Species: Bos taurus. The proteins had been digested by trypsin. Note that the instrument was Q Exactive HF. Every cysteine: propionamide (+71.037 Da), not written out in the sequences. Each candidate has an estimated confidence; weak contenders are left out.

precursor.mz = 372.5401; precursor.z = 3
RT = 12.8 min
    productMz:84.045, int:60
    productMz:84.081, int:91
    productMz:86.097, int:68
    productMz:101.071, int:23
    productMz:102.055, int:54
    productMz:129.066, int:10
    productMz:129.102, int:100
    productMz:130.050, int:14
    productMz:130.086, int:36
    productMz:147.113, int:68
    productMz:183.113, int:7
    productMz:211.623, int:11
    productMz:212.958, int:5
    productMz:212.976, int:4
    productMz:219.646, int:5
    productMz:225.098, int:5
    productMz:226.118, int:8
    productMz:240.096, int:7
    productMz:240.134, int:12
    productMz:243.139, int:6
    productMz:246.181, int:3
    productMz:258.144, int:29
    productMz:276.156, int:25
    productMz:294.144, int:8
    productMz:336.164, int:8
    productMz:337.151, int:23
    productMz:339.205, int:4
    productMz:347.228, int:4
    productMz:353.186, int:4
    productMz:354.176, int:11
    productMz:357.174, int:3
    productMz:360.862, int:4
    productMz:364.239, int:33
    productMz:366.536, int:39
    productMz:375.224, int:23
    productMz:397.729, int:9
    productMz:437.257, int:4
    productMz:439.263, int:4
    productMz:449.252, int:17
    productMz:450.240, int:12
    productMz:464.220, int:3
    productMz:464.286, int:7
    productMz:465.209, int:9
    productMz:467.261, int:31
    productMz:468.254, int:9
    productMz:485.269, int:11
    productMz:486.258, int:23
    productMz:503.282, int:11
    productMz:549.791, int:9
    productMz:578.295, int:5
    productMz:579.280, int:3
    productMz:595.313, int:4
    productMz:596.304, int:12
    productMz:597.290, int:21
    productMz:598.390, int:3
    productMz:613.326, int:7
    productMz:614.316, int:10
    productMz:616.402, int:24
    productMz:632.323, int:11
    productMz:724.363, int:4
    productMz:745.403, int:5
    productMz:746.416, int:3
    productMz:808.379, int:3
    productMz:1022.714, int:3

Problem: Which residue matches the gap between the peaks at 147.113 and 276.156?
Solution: Gap: 129.043 | Match: glutamate (E) | Residue mass: 129.043

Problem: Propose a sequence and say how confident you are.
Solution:
1. QNKLEQVEK (prob. 99%)

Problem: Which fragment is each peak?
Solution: y1-H2O 129.102, Imm-K-NH3 84.081, y1 147.113, Imm-L/I 86.097, Imm-E-H2O 84.045, Imm-E 102.055, prec-H2O+++ 366.536, y1-NH3 130.086, b4-NH3 467.261, y2-H2O 258.144, y2 276.156, y3 375.224, a1 101.071, y4-NH3 486.258, b5-NH3 596.304, b3-NH3 354.176, y4-H2O 485.269, y5 632.323, y4 503.282, y5-H2O 614.316, b5 613.326, y4-H2O++ 243.139, b2-H2O 225.098, y6 745.403, y7++ 437.257, b5-H2O 595.313, b6-NH3 724.363, int EQV 357.174

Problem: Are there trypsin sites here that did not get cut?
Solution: Yes; the enzyme missed 1, after K3.

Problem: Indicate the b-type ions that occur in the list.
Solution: b5.

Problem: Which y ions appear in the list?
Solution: y1, y2, y3, y4, y5, y6 and y7.